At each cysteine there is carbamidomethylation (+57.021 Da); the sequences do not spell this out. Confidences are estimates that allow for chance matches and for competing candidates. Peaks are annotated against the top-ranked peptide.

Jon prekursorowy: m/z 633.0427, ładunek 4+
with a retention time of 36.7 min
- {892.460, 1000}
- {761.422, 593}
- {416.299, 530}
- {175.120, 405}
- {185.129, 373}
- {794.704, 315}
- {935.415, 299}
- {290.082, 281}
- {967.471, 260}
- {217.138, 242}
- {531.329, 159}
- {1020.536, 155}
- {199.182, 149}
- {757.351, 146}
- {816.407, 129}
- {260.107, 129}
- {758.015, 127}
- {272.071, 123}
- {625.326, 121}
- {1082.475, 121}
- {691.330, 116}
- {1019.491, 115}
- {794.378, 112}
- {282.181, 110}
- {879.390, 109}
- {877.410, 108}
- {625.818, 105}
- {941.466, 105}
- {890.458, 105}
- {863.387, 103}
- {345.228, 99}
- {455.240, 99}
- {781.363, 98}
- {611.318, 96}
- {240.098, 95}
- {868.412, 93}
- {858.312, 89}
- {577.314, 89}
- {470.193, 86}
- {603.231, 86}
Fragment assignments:
y1: 175.12
y3: 416.30
y4: 531.33
y6: 761.42
y7: 892.46
y11²⁺: 691.33
y14²⁺: 877.41
y15²⁺: 941.47
y18³⁺: 757.35
b2: 260.11
y14-H2O²⁺: 868.41
CE-H2O internal: 272.07
CE internal: 290.08
Best match: MQCEVKDEKDDMKMETDIKR (99%)
Formula: C101H173N29O38S4
Precursor error: +1.5 ppm
From protein: Protein LLP homolog (LLPH, Q9BRT6)
Location: 62-81
Organism: Homo sapiens
Neutral mass: 2528.142 Da
Order taken from the database: M1-Q2, C3-V5, D7-K9, D10-K13, E15-T16, I18-K19

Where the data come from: Sampled organism(s): Homo sapiens. Conditions of this sample: material: cultured colon cancer cells; method: Q Exactive LC-MS/MS. Protein cleavage by trypsin. Note that fragmentation was by HCD.